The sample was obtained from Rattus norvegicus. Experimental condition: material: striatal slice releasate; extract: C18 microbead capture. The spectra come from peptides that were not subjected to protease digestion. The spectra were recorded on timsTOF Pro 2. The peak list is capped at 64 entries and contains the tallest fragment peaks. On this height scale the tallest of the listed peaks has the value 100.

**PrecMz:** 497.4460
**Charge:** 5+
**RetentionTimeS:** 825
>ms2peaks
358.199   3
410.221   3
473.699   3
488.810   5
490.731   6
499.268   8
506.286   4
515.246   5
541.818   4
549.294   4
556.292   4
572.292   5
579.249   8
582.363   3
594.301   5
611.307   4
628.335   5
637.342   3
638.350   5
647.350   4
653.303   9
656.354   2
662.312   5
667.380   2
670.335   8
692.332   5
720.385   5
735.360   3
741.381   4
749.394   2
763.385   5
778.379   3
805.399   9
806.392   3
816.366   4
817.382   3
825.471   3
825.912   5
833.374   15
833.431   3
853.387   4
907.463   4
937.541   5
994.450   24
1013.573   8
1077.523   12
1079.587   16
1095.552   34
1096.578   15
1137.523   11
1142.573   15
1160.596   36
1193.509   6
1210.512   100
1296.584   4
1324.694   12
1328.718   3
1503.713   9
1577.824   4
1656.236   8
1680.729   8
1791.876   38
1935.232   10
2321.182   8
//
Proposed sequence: RRNENYFDDIPRSKLERQM[+15.9949], firm
Elemental formula: C104H167N35O34S
Calculated monoisotopic mass: 2482.2135 Da
Error: -8.0 ppm
Share of listed intensity explained: 62%
Stretches of unproven order: R1-E4, P11-R12, S13-K14, E16-R17, Q18-M19
Ions assigned:
y(4) 579.249
y(5) +L 692.332
y(7) +SK 907.463
y(9) +PR 1160.596
y(10)²⁺ +I 637.342
y(12) +DD 1503.713
y(13)²⁺ +F 825.912
b(4) 556.292
b(5) +N 670.335
b(6) +Y 833.374
b(7)²⁺ +F 490.731
b(9) +DD 1210.512
b(10)²⁺ +I 662.312
b(14) 1791.876
b(17)²⁺ +LER 1095.552
y(4)-CH4SO 515.246
y(9)-H2O 1142.573
y(9)-NH3²⁺ 572.292
y(10)-H2O²⁺ 628.335
y(13)-NH3²⁺ 817.382
y(17)-NH3²⁺ 1077.523
b(3)-NH3 410.221
b(5)-NH3 653.303
b(6)-NH3 816.366
b(9)-NH3 1193.509
a(6) 805.399
int. PRSKL 582.363
a(6) 13C 806.392